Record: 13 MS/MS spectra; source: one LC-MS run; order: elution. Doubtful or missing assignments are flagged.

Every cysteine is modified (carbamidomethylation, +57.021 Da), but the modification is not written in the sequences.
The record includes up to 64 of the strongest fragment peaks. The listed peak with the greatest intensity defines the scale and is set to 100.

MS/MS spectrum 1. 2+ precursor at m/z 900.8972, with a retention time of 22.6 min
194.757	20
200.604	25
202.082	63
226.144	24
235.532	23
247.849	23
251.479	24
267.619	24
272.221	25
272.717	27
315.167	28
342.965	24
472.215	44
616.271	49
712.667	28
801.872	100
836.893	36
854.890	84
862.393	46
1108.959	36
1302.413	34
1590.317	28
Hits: no peptide assigned
Observed mass: 1799.780 Da

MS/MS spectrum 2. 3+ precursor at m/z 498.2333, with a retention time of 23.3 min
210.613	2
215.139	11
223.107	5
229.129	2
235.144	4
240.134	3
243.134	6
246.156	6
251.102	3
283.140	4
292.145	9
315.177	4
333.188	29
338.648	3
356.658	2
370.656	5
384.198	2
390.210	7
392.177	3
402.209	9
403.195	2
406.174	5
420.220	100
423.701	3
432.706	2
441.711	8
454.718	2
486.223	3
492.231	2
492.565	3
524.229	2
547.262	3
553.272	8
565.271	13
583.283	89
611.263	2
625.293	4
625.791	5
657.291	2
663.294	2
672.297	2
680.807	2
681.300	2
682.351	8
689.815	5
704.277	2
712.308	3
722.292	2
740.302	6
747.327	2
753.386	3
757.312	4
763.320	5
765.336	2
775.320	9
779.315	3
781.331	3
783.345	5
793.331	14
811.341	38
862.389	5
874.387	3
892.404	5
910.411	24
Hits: no reliable match
Observed mass: 1491.678 Da

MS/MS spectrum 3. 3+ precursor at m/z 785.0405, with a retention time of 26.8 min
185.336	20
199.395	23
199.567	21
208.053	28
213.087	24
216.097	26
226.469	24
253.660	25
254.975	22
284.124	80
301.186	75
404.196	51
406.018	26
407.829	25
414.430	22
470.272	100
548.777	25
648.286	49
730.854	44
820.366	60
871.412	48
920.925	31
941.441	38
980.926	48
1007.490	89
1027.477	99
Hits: unidentified
Observed mass: 2352.100 Da

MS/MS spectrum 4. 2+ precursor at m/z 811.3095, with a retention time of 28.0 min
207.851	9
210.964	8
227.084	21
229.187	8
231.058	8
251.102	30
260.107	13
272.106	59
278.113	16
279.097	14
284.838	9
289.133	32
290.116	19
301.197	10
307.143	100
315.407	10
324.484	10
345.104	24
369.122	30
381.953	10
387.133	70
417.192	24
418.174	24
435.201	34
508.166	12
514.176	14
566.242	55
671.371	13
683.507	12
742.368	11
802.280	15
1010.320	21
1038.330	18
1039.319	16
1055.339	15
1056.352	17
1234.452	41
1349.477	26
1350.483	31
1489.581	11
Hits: no reliable match
Observed mass: 1620.604 Da

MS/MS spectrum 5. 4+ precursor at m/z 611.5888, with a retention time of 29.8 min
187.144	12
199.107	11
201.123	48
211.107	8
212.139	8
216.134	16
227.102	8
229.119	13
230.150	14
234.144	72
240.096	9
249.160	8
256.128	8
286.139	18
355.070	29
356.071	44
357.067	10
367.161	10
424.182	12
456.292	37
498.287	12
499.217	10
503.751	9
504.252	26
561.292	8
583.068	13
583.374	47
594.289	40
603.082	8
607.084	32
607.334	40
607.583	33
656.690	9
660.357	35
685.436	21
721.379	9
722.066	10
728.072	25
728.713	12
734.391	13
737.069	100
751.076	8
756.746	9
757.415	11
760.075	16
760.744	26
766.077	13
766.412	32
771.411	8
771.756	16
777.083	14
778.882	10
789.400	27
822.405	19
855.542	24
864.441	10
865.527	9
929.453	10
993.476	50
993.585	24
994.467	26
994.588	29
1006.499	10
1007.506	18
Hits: unidentified
Observed mass: 2442.326 Da

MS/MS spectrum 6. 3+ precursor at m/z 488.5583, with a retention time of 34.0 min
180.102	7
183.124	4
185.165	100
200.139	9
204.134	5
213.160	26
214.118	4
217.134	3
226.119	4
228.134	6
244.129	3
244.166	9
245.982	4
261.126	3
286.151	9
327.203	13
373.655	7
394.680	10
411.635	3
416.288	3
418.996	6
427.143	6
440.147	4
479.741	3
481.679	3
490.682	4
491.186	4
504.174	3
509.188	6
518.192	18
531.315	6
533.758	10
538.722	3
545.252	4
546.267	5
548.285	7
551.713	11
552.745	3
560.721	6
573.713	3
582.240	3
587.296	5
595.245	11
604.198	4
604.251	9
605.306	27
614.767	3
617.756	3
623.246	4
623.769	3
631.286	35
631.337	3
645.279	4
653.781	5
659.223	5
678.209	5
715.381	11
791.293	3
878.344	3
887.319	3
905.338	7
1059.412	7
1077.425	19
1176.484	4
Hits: no reliable match
Observed mass: 1462.653 Da

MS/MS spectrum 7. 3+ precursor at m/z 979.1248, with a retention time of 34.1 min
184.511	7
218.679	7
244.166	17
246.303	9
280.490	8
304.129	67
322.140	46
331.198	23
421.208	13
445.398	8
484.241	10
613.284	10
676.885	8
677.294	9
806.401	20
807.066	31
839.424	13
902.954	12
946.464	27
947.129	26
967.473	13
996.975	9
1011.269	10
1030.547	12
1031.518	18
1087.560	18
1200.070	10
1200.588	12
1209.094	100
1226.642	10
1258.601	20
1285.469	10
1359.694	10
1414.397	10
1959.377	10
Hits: no peptide assigned
Observed mass: 2934.353 Da

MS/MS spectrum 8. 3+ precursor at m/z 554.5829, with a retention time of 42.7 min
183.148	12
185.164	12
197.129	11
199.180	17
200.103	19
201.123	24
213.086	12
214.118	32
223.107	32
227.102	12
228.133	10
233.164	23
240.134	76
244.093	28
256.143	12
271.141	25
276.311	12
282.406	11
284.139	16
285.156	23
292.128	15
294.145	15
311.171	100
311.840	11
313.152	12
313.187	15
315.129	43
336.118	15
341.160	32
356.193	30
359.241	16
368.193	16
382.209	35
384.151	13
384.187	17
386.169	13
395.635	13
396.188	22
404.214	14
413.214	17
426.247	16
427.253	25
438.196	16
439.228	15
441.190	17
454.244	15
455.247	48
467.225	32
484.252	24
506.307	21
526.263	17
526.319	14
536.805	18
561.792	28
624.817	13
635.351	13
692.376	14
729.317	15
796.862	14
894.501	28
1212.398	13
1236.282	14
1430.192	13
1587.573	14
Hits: no confident match
Observed mass: 1660.727 Da

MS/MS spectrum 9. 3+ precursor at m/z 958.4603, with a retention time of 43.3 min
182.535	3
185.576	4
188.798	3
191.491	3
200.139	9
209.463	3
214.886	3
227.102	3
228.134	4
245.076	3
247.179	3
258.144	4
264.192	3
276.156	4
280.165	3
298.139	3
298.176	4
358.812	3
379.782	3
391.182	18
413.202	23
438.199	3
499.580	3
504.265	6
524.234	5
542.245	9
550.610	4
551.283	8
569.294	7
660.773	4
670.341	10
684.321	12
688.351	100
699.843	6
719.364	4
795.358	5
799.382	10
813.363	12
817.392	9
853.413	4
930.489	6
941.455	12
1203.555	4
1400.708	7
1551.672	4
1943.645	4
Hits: unidentified
Observed mass: 2872.359 Da

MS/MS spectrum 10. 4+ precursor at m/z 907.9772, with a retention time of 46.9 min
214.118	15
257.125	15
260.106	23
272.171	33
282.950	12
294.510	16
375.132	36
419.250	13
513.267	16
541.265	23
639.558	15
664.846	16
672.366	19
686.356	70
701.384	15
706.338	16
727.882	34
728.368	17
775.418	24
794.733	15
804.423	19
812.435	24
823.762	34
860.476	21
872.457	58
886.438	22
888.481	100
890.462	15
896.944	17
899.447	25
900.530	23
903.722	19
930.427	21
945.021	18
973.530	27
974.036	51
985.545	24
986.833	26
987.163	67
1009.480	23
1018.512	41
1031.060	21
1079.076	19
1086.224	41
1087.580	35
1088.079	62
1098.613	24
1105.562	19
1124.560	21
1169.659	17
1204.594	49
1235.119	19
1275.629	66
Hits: not identified
Observed mass: 3627.880 Da

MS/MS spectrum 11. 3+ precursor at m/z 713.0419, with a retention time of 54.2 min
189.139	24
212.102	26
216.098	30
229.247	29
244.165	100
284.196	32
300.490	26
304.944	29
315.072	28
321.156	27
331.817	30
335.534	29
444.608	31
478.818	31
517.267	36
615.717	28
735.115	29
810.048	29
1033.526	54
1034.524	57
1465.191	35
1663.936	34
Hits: no reliable match
Observed mass: 2136.104 Da

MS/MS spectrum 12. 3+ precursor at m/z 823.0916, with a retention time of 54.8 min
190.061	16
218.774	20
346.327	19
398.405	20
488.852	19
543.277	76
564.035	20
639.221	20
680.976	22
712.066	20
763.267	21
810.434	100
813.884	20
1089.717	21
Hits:
1. LAETDPELQAFLDTLPGLPPDSK, tentative
Observed mass: 2466.253 Da
Annotated peaks:
190.061	16	?
218.774	20	?
346.327	19	?
398.405	20	?
488.852	19	?
543.277	76	y5
564.035	20	?
639.221	20	?
680.976	22	?
712.066	20	?
763.267	21	?
810.434	100	y8
813.884	20	?
1089.717	21	?

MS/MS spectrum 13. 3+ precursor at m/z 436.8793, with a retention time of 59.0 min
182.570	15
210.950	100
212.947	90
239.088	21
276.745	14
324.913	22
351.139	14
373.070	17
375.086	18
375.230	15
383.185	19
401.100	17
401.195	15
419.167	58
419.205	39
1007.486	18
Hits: no reliable match
Observed mass: 1307.616 Da

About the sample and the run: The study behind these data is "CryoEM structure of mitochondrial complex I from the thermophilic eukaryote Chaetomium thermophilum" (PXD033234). The analysed material came from Thermochaetoides thermophila. Sample conditions: material: purified mitochondrial complex I. Protease: trypsin. For these measurements the instrument was Orbitrap Fusion Lumos and fragmentation was done by HCD.